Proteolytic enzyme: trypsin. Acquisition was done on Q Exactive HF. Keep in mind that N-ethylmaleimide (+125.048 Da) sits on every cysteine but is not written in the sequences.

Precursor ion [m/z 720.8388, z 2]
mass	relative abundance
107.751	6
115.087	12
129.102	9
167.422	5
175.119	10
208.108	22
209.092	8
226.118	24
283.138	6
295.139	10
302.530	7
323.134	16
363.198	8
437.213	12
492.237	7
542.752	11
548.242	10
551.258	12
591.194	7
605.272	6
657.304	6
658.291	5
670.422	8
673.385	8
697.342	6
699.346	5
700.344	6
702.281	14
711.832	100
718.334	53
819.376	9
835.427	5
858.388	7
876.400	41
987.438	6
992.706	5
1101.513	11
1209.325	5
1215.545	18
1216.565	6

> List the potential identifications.
QPGGPQGTPEETSR (99%)

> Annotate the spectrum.
175.12 y1
208.11 b2-18
209.09 b2-17
226.12 b2
283.14 b3
323.13 b4-17
363.20 y3
437.21 b5
492.24 y4
542.75 y10-17^2+
548.24 b6-17
551.26 y10^2+
605.27 b7-17
711.83 precursor-18^2+
718.33 y6
819.38 y7
858.39 y8-18
876.40 y8
987.44 y9-17
1101.51 y10
1215.55 y12

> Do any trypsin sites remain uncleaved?
None.

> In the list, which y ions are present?
y1, y3, y4, y6, y7, y8, y10 and y12.

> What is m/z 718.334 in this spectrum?
The signal at m/z 718.334 corresponds to y6, namely the last 6 residues (PEETSR), charge 1+.